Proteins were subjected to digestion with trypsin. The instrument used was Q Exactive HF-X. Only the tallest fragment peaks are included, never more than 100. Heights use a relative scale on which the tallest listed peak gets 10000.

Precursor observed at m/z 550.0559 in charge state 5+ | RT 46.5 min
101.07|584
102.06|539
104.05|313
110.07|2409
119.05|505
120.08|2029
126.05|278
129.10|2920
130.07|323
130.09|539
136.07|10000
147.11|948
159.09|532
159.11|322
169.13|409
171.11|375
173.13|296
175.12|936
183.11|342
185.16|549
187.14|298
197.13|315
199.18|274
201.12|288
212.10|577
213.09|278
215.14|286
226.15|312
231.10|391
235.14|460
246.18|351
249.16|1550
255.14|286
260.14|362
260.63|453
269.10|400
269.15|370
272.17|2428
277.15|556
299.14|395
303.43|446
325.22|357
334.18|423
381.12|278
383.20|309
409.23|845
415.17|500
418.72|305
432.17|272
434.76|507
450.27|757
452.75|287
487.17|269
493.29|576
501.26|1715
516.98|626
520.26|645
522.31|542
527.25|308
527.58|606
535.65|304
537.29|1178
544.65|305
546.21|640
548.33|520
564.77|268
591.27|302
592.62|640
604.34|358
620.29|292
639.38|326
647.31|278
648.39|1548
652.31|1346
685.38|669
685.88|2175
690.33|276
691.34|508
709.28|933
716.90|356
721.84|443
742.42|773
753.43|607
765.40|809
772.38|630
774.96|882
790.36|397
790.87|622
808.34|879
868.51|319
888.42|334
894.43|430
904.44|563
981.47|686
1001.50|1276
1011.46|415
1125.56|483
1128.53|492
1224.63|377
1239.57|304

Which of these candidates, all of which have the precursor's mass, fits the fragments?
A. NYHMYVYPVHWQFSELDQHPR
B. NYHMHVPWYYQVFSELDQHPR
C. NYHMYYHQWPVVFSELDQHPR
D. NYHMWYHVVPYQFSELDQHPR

Option A: NYHMYVYPVHWQFSELDQHPR. b and y ions matched to peaks: 21 for A, 14 for B, 15 for C and 14 for D.

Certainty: near certain
Peak assignments:
- immonium Q, 101.07
- immonium E, 102.06
- immonium M, 104.05
- immonium H, 110.07
- immonium F, 120.08
- immonium Y, 136.07
- immonium W, 159.09
- internal PV-CO, 169.13
- y1, 175.12
- internal PV, 197.13
- y2-NH3, 255.14
- y4-NH3(2+), 260.63
- internal HM, 269.10
- y4(2+), 269.15
- y2, 272.17
- internal PVH, 334.18
- y6(2+), 383.20
- y3, 409.23
- b3, 415.17
- internal YHM, 432.17
- y4-NH3, 520.26
- y12(3+), 527.25
- y4, 537.29
- b4, 546.21
- y9(2+), 564.77
- y14(3+), 592.62
- y10-NH3(2+), 620.29
- y5, 652.31
- b5, 709.28
- y11(2+), 721.84
- y6, 765.40
- y12(2+), 790.36
- b6, 808.34
- y14(2+), 888.42
- y7, 894.43
- y8, 981.47
- y9, 1128.53
- y10-NH3, 1239.57